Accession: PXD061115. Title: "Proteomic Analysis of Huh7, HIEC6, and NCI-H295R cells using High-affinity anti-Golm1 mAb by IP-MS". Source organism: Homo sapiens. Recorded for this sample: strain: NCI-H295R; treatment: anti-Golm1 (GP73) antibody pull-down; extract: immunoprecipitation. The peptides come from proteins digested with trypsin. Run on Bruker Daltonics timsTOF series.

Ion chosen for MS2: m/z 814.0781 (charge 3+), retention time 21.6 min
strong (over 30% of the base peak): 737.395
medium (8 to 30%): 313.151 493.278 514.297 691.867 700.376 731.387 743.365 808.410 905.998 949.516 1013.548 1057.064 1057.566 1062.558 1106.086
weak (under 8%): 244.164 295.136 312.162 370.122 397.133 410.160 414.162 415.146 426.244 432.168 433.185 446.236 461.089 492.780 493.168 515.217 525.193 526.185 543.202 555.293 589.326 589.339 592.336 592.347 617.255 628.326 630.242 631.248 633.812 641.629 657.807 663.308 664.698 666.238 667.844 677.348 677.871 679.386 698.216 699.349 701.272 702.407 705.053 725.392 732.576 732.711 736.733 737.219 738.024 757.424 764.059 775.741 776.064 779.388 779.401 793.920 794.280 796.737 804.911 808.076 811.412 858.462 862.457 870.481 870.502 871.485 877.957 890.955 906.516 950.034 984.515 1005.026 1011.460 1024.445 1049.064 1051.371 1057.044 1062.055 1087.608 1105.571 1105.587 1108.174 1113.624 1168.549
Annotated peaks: no assignments
Best hit: no confident match